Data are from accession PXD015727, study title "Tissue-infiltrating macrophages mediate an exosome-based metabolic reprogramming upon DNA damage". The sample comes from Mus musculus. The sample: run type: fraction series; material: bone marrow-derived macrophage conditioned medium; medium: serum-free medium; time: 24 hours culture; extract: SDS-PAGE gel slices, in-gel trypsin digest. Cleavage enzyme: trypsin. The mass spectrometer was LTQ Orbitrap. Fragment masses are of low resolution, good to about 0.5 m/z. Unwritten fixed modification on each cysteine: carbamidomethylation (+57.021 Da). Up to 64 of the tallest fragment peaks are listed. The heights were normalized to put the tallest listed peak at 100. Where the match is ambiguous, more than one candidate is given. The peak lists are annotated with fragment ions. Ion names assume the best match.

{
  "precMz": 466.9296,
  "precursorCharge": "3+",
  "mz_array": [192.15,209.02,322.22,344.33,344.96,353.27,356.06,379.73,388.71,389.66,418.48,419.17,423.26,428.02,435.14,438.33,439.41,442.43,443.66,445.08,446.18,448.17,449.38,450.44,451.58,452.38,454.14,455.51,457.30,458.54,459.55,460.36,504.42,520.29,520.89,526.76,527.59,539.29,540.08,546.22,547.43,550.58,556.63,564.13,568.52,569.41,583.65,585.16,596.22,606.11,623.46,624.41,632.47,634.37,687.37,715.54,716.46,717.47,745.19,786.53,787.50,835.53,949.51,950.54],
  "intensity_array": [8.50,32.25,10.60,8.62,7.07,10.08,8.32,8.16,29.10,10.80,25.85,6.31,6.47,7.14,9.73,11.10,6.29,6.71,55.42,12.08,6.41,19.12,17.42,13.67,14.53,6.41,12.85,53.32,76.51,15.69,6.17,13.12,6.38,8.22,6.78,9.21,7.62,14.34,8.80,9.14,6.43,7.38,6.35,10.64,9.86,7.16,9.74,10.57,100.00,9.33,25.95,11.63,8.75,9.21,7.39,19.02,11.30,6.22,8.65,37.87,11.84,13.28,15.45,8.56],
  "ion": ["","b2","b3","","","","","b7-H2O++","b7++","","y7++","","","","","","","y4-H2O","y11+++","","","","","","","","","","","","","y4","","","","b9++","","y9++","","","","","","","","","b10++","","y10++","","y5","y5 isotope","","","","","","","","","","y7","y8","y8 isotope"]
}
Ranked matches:
1. AHIKNPDYILSK | 99%
Chemical formula: C64H103N17O18
Theoretical neutral mass: 1397.7667 Da
Precursor error: +0.2 ppm
Matched intensity: 40%
Backbone bonds with an ion: 9 of 11
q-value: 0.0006
Observed mass: 1397.767 Da
Stretches of unproven order: P6-D7, S11-K12